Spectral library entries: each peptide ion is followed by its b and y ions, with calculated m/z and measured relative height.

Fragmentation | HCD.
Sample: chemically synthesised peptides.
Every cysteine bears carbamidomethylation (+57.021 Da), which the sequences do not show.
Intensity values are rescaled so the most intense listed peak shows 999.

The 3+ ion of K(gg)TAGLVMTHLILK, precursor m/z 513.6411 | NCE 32
147.113 : 739 <y1>
187.144 : 30 <y3^2+>
260.197 : 509 <y2>
312.216 : 260 <y5^2+>
342.706 : 20 <b6^2+>
344.193 : 180 <b2>
362.739 : 290 <y6^2+>
373.281 : 270 <y3>
408.226 : 20 <b7^2+>
415.230 : 140 <b3>
428.260 : 380 <y7^2+>
458.750 : 10 <b8^2+>
472.251 : 310 <b4>
477.794 : 310 <y8^2+>
486.365 : 410 <y4>
527.279 : 440 <b9^2+>
534.336 : 90 <y9^2+>
562.847 : 290 <y10^2+>
583.821 : 440 <b10^2+>
585.336 : 929 <b5>
598.365 : 629 <y11^2+>
623.424 : 579 <y5>
640.363 : 200 <b11^2+>
648.889 : 300 <y12^2+>
684.404 : 549 <b6>
696.905 : 30 <b12^2+>
724.472 : 909 <y6>
815.444 : 90 <b7>
855.512 : 999 <y7>
916.492 : 110 <b8>
954.581 : 370 <y8>
1053.551 : 30 <b9>
1067.665 : 40 <y9>
1124.686 : 90 <y10>
1195.723 : 40 <y11>
1296.771 : 30 <y12>

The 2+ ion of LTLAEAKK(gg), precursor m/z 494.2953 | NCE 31
215.139 : 450 <b2>
261.156 : 10 <y1>
328.223 : 20 <b3>
330.687 : 10 <y5^2+>
387.229 : 80 <y6^2+>
389.251 : 210 <y2>
399.260 : 20 <b4>
437.753 : 20 <y7^2+>
460.288 : 320 <y3>
589.330 : 460 <y4>
599.340 : 10 <b6>
660.367 : 999 <y5>
773.452 : 829 <y6>
874.499 : 280 <y7>

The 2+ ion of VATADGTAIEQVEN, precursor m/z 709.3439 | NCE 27
133.061 : 872 <y1>
171.113 : 361 <b2>
262.103 : 648 <y2>
272.160 : 138 <b3>
343.198 : 170 <b4>
361.172 : 244 <y3>
458.225 : 340 <b5>
489.230 : 202 <y4>
616.294 : 266 <b7>
618.273 : 181 <y5>
687.331 : 659 <b8>
800.415 : 659 <b9>
929.457 : 478 <b10>
1057.516 : 999 <b11>
1156.584 : 244 <b12>

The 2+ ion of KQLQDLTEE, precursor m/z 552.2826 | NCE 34
148.060 : 999 <y1>
249.655 : 11 <b4^2+>
257.161 : 69 <b2>
277.103 : 126 <y2>
307.169 : 46 <b5^2+>
370.245 : 115 <b3>
378.151 : 69 <y3>
414.235 : 69 <b7^2+>
498.303 : 80 <b4>
613.330 : 368 <b5>
726.414 : 172 <b6>
827.462 : 172 <b7>
956.505 : 80 <b8>

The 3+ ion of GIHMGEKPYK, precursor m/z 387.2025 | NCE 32
147.113 : 549 <y1>
171.113 : 60 <b2>
204.118 : 250 <y3^2+>
268.166 : 20 <y4^2+>
308.172 : 539 <b3>
310.176 : 589 <y2>
361.198 : 40 <y6^2+>
407.229 : 999 <y3>
425.716 : 10 <b8^2+>
426.718 : 80 <y7^2+>
439.212 : 80 <b4>
495.247 : 360 <y8^2+>
496.234 : 150 <b5>
535.324 : 130 <y4>
625.276 : 110 <b6>
664.366 : 20 <y5>
721.388 : 290 <y6>
753.371 : 20 <b7>
852.428 : 160 <y7>

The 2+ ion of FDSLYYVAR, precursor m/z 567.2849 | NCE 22
175.119 : 30 <y1>
246.156 : 110 <y2>
263.103 : 549 <b2>
336.179 : 20 <y5^2+>
345.224 : 130 <y3>
350.135 : 300 <b3>
436.237 : 60 <y7^2+>
463.219 : 90 <b4>
508.288 : 539 <y4>
626.282 : 70 <b5>
671.351 : 999 <y5>
784.435 : 210 <y6>
789.345 : 20 <b6>
871.467 : 709 <y7>
888.414 : 10 <b7>
986.494 : 170 <y8>

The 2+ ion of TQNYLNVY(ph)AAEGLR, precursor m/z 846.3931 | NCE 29
175.119 : 60 <y1>
230.114 : 460 <b2>
344.156 : 280 <b3>
345.224 : 160 <y3>
474.267 : 60 <y4>
507.220 : 240 <b4>
536.745 : 10 <y9^2+>
545.304 : 80 <y5>
593.287 : 30 <y10^2+>
616.341 : 150 <y6>
620.304 : 70 <b5>
674.818 : 20 <y11^2+>
731.840 : 20 <y12^2+>
734.347 : 20 <b6>
833.415 : 40 <b7>
859.371 : 559 <y7>
958.439 : 340 <y8>
1072.482 : 999 <y9>
1185.566 : 609 <y10>
1348.630 : 250 <y11>
1462.673 : 320 <y12>

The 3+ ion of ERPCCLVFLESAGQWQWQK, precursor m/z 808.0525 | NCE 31
147.113 : 437 <y1>
275.171 : 94 <y2>
286.151 : 125 <b2>
352.136 : 94 <b5^2+>
408.678 : 281 <b6^2+>
458.212 : 312 <b7^2+>
461.251 : 531 <y3>
531.747 : 375 <b8^2+>
588.289 : 250 <b9^2+>
589.309 : 375 <y4>
652.810 : 94 <b10^2+>
696.326 : 94 <b11^2+>
703.265 : 94 <b5>
775.389 : 468 <y5>
816.349 : 406 <b6>
903.447 : 156 <y6>
915.418 : 999 <b7>
917.424 : 94 <b15^2+>
960.469 : 749 <y7>
1031.506 : 219 <y8>
1062.486 : 780 <b8>
1118.538 : 375 <y9>
1175.570 : 312 <b9>
1247.580 : 250 <y10>
1304.613 : 125 <b10>
1360.664 : 62 <y11>
1391.645 : 62 <b11>
1507.733 : 62 <y12>

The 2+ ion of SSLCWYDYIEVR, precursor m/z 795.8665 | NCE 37
175.071 : 160 <b2>
175.119 : 390 <y1>
274.187 : 609 <y2>
288.155 : 110 <b3>
403.230 : 200 <y3>
448.186 : 30 <b4>
516.314 : 160 <y4>
679.377 : 919 <y5>
794.404 : 549 <y6>
957.468 : 999 <y7>
1143.547 : 749 <y8>
1303.578 : 340 <y9>
1416.662 : 40 <y10>

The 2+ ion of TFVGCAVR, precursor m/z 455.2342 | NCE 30
175.119 : 80 <y1>
249.123 : 370 <b2>
253.131 : 10 <y4^2+>
331.176 : 20 <y6^2+>
345.224 : 30 <y3>
348.192 : 10 <b3>
505.255 : 80 <y4>
562.277 : 759 <y5>
661.345 : 999 <y6>
808.413 : 40 <y7>

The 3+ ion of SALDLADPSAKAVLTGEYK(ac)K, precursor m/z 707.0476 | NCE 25
147.113 : 40 <y1>
159.076 : 150 <b2>
272.160 : 80 <b3>
317.218 : 10 <y2>
384.200 : 40 <y6^2+>
387.187 : 180 <b4>
440.742 : 40 <y7^2+>
480.282 : 30 <y3>
500.271 : 100 <b5>
535.280 : 30 <b11^2+>
570.798 : 100 <b12^2+>
571.309 : 90 <b6>
609.324 : 40 <y4>
620.333 : 40 <b13^2+>
666.346 : 210 <y5>
668.877 : 10 <y12^2+>
686.336 : 60 <b7>
717.404 : 749 <y13^2+>
727.398 : 50 <b15^2+>
767.393 : 260 <y6>
774.917 : 320 <y14^2+>
810.436 : 869 <y15^2+>
866.978 : 480 <y16^2+>
880.477 : 260 <y7>
924.491 : 999 <y17^2+>
941.457 : 10 <b10>
979.546 : 60 <y8>
981.033 : 430 <y18^2+>
1016.552 : 10 <y19^2+>
1050.583 : 40 <y9>
1140.589 : 110 <b12>
1239.658 : 80 <b13>
1352.742 : 10 <b14>